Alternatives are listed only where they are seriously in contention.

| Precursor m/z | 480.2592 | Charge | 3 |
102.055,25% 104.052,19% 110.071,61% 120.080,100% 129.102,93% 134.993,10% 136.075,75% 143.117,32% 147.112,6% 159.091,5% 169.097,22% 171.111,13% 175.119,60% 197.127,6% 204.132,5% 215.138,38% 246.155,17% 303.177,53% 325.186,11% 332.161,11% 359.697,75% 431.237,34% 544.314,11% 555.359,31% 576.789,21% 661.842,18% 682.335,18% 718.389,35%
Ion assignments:
  175.119 y1
  246.155 y2
  303.177 y3
  431.237 y4
  544.314 y5
  325.186 b3
  682.335 b6
  102.055 immonium E
Sequences that fit:
1. NPLLEDVNLQGAR | almost certain, 99%
Error: -1.3 ppm; Intensity explained: 25%; Cleavages seen: 7 of 12; Species: Pseudomonas putida; Measured neutral mass: 1437.756 Da

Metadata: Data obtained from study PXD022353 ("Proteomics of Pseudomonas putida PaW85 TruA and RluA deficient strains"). The biological source of the sample is Pseudomonas putida KT2440. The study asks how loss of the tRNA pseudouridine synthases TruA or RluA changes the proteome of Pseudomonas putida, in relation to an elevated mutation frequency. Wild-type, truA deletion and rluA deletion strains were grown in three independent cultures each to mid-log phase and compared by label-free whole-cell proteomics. Sample details: strain: PaW85 (KT2440 isogenic); material: whole cells; genotype: wild type; medium: M9 glucose + casamino acids; time: mid-log phase. Digest: trypsin. Instrument for these spectra: LTQ Orbitrap XL.